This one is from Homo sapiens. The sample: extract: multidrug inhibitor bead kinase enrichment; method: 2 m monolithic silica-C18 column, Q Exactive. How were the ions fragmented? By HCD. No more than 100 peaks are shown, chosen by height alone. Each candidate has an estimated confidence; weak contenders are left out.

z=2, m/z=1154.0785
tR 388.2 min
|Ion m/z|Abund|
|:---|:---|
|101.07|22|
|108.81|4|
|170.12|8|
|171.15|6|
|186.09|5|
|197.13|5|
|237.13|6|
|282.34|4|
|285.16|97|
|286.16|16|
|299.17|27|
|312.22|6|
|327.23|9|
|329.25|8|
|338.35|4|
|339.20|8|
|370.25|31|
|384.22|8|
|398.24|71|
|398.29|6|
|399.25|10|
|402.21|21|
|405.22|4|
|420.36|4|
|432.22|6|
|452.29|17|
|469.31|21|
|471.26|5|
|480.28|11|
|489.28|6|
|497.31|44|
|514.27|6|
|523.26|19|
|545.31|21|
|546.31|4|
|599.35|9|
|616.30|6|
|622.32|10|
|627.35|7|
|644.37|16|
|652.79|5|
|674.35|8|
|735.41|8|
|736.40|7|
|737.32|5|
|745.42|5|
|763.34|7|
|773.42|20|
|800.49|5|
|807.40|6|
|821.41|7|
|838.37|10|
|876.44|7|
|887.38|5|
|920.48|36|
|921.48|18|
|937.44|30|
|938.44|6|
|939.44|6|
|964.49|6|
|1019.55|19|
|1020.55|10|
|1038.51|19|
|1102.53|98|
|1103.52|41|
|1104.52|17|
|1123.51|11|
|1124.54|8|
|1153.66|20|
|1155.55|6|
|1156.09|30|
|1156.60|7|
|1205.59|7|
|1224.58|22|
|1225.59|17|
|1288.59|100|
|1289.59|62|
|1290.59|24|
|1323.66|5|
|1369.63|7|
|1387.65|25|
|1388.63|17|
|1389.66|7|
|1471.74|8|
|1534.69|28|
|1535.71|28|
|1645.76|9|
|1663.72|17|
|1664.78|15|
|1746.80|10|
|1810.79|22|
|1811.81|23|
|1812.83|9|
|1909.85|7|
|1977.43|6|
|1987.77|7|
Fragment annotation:
ion	m/z
y3 +HVF	402.21
y5 +DV	616.30
y6 +M[Oxidation]	763.34
y7 +L	876.44
y9 +PE	1102.53
y11 +GE	1288.59
y12 +V	1387.65
b3 +VGQ	285.16
b4 +I	398.24
b5 +V	497.31
b6 +F	644.37
b7 +E	773.42
b8 +F	920.48
b9 +V	1019.55
b11 +GE	1205.59
y11-CH4SO	1224.58
y12-CH4SO	1323.66
y12-H2O	1369.63
y14-H2O	1645.76
b5-NH3	480.28
b6-NH3	627.35
a4	370.25
a5	469.31
a7	745.42
internal GQ	186.09
internal VH	237.13
internal GQI	299.17
internal VFEF	523.26
Imm-Q	101.07
b3+i	286.16
b4+i	399.25
b8+i	921.48
b9+i	1020.55
y11-CH4SO+i	1225.59
y11+i	1289.59
y11+2i	1290.59
Candidate peptides: {"VGQIVFEFVGEPELM[Oxidation]DVHVF": "very strong"}
Modified residues: oxidation on M15; Formula: C108H159N23O31S; Precursor neutral mass: 2306.142 Da; Order taken from the database: V1-Q3, G10-E11, P12-E13, D16-V17, H18-F20